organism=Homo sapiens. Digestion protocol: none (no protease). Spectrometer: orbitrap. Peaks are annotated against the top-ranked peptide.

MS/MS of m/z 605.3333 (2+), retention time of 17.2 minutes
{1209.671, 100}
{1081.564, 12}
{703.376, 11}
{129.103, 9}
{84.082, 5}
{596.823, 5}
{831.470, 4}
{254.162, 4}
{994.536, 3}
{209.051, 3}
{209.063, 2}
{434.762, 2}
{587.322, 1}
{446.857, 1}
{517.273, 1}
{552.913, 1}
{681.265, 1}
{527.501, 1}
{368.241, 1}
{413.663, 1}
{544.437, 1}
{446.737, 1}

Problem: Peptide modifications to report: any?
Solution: No.

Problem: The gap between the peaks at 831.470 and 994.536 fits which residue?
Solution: The separation is 163.066, consistent with tyrosine (Y) at residue mass 163.063.

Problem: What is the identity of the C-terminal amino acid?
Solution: Arginine (R)

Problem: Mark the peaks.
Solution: y10 (1081.564) | y7 (703.376) | imm K-17 (84.082) | prec-17(2+) (596.823) | y8 (831.470) | y2-18 (254.162) | y9 (994.536) | y5 (517.273)

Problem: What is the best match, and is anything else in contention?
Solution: KSYKVSTSGPR (confident, 99%)

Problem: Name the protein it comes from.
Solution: Keratin, type II cytoskeletal 8 (KRT8, P05787), residues 8 to 18.